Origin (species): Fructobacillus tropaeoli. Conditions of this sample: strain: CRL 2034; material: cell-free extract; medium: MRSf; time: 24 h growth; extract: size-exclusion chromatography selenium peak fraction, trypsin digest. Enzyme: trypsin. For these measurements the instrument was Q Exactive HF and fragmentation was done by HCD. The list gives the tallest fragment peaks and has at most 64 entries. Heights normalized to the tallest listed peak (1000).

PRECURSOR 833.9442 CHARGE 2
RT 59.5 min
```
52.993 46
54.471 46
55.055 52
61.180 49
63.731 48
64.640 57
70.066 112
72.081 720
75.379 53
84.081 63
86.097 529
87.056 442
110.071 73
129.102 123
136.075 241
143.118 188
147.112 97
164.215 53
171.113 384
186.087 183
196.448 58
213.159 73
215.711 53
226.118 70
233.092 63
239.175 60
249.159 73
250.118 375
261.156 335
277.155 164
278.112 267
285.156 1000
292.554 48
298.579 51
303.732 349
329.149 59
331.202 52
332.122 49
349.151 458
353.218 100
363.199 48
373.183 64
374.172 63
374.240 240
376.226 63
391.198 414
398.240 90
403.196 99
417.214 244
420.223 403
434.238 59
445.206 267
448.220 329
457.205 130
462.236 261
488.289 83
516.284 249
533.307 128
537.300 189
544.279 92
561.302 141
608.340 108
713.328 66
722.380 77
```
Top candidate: VANYLIGDVNAYLNK
Confidence in the match: 99%
Formula: C76H119N19O23 | Monoisotopic mass: 1665.8726 Da | Precursor mass error: +0.7 ppm | Matched intensity: 72% | Protein match: Aspartyl/glutamyl-tRNA(Asn/Gln) amidotransferase subunit B (gatB, A0ABN9YS00) | Position in protein: 349-363 | Protein's organism: Fructobacillus tropaeoli | Precursor neutral mass: 1665.874 Da | Order not fixed by the main ion series: V1-A2, I6-V9
Fragment ions: y1 147.112, y2 261.156, y3 374.240, y4 537.300, y5 608.340, y6 722.380, b2 171.113, b3 285.156, b4 448.220, b5 561.302, y1-H2O 129.102, b5-NH3 544.279, a2 143.118, a4 420.223, a5 533.307, int AN 186.087, int YL-CO 249.159, int NY-CO 250.118, int YL 277.155, int NY 278.112, int ANY 349.151, int NYL 391.198, int ANYL 462.236, V immonium 72.081, K-NH3 immonium 84.081, L/I immonium 86.097, N immonium 87.056, Y immonium 136.075